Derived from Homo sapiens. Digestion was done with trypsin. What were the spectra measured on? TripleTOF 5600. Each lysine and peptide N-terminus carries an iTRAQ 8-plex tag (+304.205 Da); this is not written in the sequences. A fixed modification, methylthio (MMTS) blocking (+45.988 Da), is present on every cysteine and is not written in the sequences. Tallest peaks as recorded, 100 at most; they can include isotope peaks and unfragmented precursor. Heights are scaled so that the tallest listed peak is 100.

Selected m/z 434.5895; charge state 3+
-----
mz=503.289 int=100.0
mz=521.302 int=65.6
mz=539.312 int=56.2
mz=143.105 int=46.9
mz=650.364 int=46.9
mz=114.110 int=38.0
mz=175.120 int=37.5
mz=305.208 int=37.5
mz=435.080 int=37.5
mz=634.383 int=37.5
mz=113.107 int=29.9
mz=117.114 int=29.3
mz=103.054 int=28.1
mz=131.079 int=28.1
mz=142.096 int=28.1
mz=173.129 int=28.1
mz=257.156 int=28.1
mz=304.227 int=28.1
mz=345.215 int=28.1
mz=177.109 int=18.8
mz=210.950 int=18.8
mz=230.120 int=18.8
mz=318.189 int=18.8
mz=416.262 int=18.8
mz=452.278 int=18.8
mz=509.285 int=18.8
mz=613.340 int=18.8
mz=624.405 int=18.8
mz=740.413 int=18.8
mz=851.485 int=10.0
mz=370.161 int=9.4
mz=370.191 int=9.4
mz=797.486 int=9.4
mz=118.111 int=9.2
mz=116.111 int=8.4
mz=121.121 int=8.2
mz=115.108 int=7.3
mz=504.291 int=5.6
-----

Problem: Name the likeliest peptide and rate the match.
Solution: FSLFSAAVR
Confidence in the match: near certain, 99%
Alternatives: nothing close

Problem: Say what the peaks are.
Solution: 503.289 -> y5, 521.302 -> b2-18, 539.312 -> b2, 650.364 -> y6, 114.110 -> tag reporter, 175.120 -> y1, 634.383 -> b3-18, 113.107 -> tag reporter, 117.114 -> tag reporter, 257.156 -> y2-17, 416.262 -> y4, 452.278 -> b1, 624.405 -> a3, 118.111 -> tag reporter, 116.111 -> tag reporter, 121.121 -> tag reporter, 115.108 -> tag reporter, 504.291 -> y5 13C

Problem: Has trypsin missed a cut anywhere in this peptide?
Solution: There are none.